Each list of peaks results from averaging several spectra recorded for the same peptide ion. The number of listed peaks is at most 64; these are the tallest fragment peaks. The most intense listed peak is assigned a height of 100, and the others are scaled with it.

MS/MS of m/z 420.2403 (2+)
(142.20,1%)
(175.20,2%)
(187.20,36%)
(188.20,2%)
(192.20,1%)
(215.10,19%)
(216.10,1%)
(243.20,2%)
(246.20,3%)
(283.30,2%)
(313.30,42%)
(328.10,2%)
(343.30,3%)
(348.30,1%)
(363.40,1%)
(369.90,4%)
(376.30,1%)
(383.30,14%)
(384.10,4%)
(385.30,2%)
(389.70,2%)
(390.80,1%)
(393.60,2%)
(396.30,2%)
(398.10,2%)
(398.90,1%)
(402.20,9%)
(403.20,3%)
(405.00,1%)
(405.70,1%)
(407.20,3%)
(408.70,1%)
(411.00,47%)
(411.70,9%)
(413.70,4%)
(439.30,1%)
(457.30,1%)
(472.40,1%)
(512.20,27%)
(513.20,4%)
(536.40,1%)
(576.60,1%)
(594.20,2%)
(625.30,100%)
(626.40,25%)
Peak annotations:
625.30  y5
411.00  parent-H2O²⁺
313.30  y5²⁺
187.20  a2
512.20  y4
626.40  y5 13C
215.10  b2
383.30  y3
513.20  y4 13C
369.90  y6²⁺
384.10  y3 13C
246.20  y2
328.10  b3
594.20  b5
ID: TIIEHAR (99%)
Calculated monoisotopic mass: 838.4661 Da | Matched intensity: 83% | Bonds covered: 5 of 6 | Protein match: Probable proteasome subunit alpha type-5 (pup2, Q9UT97) | Species: Schizosaccharomyces pombe

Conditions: The sample was obtained from Schizosaccharomyces pombe. Fragmentation type: CID. The fragment scans are low resolution (about ±0.5 m/z).